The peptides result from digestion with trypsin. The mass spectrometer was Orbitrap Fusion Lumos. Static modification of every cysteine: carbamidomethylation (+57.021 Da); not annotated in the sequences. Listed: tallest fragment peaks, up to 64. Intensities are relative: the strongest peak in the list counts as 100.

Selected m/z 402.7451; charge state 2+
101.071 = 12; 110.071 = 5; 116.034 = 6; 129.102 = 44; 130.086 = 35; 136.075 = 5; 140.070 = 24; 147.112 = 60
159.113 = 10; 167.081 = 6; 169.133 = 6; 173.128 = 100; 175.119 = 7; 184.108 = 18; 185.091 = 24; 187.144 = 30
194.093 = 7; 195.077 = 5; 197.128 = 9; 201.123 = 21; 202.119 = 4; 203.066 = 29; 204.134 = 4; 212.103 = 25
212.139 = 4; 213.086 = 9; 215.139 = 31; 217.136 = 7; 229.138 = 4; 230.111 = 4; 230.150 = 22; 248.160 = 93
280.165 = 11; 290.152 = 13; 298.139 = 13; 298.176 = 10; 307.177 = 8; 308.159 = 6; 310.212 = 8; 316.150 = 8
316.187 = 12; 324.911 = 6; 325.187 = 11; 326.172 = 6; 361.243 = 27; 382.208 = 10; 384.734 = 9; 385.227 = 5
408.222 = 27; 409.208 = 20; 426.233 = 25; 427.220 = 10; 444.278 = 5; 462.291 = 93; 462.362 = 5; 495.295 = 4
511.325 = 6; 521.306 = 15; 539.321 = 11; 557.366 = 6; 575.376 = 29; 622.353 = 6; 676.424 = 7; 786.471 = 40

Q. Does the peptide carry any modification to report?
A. The answer is no.

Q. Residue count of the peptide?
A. The peptide has 7 residues.

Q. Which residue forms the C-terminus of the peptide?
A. K (lysine).

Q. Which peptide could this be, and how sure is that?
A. QTITLTK (99%)

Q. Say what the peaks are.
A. 147.11 (y1), 248.16 (y2), 361.24 (y3), 462.29 (y4), 575.38 (y5), 676.42 (y6), 230.11 (b2), 129.10 (y1-H2O), 130.09 (y1-NH3), 230.15 (y2-H2O), 444.28 (y4-H2O), 557.37 (y5-H2O), 212.10 (b2-H2O), 213.09 (b2-NH3), 325.19 (b3-H2O), 326.17 (b3-NH3), 426.23 (b4-H2O), 427.22 (b4-NH3), 539.32 (b5-H2O), 101.07 (a1), 202.12 (a2), 187.14 (int. TI-CO), 197.13 (int. TI-H2O), 215.14 (int. TI), 298.18 (int. TIT-H2O), 316.19 (int. TIT)

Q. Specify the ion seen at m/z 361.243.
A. You are looking at y3 at m/z 361.243, which corresponds to the last 3 residues (LTK), charge 1+.

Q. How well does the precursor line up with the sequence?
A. Since the calculated m/z is 402.7449, the error works out to +0.5 ppm.

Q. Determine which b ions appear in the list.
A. b2.

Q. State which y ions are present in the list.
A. y1, y2, y3, y4, y5 and y6.